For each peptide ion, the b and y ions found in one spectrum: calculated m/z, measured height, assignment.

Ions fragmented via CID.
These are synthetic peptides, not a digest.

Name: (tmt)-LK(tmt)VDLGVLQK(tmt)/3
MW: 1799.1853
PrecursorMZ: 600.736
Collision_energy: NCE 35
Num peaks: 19
343.254 2 b1
350.760 4 b2++
376.276 9 y1
400.294 4 b3++
457.807 100 b4++
504.334 14 y2
514.349 7 b5++
542.860 19 b6++
592.394 23 b7++
617.418 17 y3
648.936 12 b8++
712.966 9 b9++
716.487 3 y4
729.476 4 y9++
773.508 7 y5
886.592 24 y6
914.608 2 b4
1001.619 2 y7
1183.781 1 b7

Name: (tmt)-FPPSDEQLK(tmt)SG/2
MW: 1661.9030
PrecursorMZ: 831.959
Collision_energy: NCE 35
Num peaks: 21
377.239 44 b1
474.291 3 b2
503.274 1 y7++
520.329 9 y3
571.344 2 b3
595.317 9 y9++
633.413 7 y4
643.843 100 y10++
658.376 2 b4
750.927 20 b9++
761.472 11 y5
773.403 27 b5
794.443 7 b10++
890.514 35 y6
902.446 4 b6
1005.541 4 y7
1030.504 3 b7
1092.573 7 y8
1143.588 3 b8
1189.626 12 y9
1286.679 100 y10

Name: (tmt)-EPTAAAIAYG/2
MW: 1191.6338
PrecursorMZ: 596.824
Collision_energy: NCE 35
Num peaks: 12
239.103 18 y2
310.140 18 y3
423.224 12 y4
456.266 53 b2
494.261 18 y5
557.313 12 b3
565.298 100 y6
628.350 6 b4
699.387 12 b5
770.425 35 b6
883.509 41 b7
954.546 53 b8

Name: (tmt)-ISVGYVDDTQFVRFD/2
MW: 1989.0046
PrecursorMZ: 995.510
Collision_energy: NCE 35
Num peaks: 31
343.254 10 b1
430.286 11 b2
437.214 4 y3
529.355 11 b3
536.283 2 y4
571.759 2 y9++
586.376 14 b4
621.293 1 y10++
683.351 5 y5
731.336 2 y12++
749.440 23 b5
780.870 3 y13++
811.410 5 y6
824.386 2 y14++
848.508 20 b6
855.457 48 b13++
912.457 100 y7
928.991 42 b14++
963.535 83 b7
1027.484 50 y8
1078.562 73 b8
1142.511 11 y9
1179.609 5 b9
1241.580 9 y10
1307.668 8 b10
1404.643 7 y11
1454.736 5 b11
1461.664 27 y12
1553.805 6 b12
1560.733 7 y13
1647.765 21 y14

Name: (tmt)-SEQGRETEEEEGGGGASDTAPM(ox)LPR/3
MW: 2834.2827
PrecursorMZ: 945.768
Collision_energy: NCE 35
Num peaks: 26
446.245 5 b2
458.731 5 y8++
574.303 5 b3
629.344 10 y5
638.304 19 b9++
700.381 5 y6
702.826 19 b10++
767.347 43 b11++
795.858 10 b12++
801.429 29 y7
824.368 10 b13++
852.879 14 b14++
881.390 24 b15++
909.894 10 y18++
916.456 24 y8
916.908 19 b16++
960.418 5 y19++
1003.488 10 y9
1017.516 100 b7
1068.462 19 b19++
1103.980 24 b20++
1195.530 5 y23++
1245.589 5 y13
1282.566 14 b23++
1302.611 10 y14
1331.093 10 b24++

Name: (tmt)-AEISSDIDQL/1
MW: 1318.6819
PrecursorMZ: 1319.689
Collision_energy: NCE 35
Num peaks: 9
430.250 9 b2
543.334 10 b3
630.366 8 b4
717.398 5 b5
832.425 65 b6
890.447 1 y8
945.509 22 b7
1060.536 100 b8
1188.595 45 b9